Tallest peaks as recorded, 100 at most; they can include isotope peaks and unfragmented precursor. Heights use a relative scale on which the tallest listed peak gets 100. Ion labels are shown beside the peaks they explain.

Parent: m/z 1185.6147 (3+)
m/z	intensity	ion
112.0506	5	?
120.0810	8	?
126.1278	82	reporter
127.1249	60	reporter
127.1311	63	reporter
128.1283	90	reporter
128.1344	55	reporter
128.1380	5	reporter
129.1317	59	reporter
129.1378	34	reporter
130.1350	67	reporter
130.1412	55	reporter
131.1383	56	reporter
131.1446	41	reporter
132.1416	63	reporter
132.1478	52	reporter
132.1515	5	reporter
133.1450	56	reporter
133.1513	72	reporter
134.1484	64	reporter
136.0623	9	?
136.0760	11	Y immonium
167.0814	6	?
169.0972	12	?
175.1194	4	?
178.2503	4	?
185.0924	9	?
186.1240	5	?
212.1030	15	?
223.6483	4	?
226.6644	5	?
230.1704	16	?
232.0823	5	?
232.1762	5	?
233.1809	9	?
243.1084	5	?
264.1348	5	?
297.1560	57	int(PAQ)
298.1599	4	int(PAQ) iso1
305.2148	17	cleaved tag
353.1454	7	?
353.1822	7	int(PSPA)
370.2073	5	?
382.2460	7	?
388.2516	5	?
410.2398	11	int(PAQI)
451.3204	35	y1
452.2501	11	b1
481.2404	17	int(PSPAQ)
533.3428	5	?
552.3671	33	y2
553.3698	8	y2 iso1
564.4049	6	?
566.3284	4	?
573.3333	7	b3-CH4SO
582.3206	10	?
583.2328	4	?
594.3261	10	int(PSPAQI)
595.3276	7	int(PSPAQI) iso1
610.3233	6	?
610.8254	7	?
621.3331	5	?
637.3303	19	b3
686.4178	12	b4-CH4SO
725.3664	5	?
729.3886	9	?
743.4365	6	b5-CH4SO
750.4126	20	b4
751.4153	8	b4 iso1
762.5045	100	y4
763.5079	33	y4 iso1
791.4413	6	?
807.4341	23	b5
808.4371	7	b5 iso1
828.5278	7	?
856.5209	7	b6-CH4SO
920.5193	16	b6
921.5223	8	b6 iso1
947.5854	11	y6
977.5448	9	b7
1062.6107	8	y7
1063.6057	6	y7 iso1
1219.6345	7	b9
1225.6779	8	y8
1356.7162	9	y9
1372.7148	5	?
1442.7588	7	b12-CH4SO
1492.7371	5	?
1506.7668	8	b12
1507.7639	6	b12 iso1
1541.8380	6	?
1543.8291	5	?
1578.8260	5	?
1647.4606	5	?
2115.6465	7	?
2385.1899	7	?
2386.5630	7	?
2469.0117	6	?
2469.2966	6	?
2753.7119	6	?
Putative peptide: [TMTpro]-M[Oxidation]GQLGLGNQTDAVPSPAQIMYN[Deamidated]GQPITK[TMTpro] (prob. 99%)
PTMs: a TMTpro tag on the N-terminus, oxidation on M1, deamidation on N22 and a TMTpro tag on K28
Molecular formula: C142[13C]14H254N36[15N]4O49S2
Cleavages seen: 15 of 27

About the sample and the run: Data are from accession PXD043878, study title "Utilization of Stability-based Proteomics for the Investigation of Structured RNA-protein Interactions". Sampled organism(s): Homo sapiens. enzyme=trypsin. Recorded with HCD fragmentation (instrument: Orbitrap Exploris 480).